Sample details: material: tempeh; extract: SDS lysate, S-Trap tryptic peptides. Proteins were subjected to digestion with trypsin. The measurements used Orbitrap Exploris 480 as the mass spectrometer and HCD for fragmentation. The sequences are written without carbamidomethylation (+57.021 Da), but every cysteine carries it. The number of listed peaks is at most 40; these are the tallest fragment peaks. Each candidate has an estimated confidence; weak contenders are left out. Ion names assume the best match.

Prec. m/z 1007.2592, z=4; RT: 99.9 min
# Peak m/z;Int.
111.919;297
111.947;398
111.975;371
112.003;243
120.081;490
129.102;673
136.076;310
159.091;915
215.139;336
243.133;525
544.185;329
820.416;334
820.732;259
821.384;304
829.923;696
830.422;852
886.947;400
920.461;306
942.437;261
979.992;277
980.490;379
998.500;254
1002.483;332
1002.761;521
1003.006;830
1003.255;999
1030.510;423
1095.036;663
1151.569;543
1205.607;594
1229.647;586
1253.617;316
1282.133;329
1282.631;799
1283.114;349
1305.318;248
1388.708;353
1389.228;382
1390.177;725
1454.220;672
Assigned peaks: 1205.61 -> y11, 829.92 -> y15 2+, 886.95 -> y16 2+, 979.99 -> y17 2+, 1030.51 -> y18 2+, 1095.04 -> y19 2+, 1151.57 -> y20 2+, 1253.62 -> y22 2+, 1282.13 -> y23 2+, 1390.18 -> y25 2+, 1229.65 -> b11-H2O, 1002.76 -> precursor-H2O 4+, 1003.01 -> precursor-NH3 4+, 215.14 -> IE-CO internal, 243.13 -> IE internal, 120.08 -> imm. F, 159.09 -> imm. W, 830.42 -> y15 2+ isotope, 980.49 -> y17 2+ isotope, 1003.26 -> precursor-NH3 4+ isotope, 1282.63 -> y23 2+ isotope
Call: LN(-nh3)ALKPDNRIESEGGFIETWNPNNKPFQCAGVALSR [outside chance, 15%]; alternatively LNALKPDN(-nh3)RIESEGGFIETWNPNNKPFQCAGVALSR [outside chance, 15%]
Localization is not certain.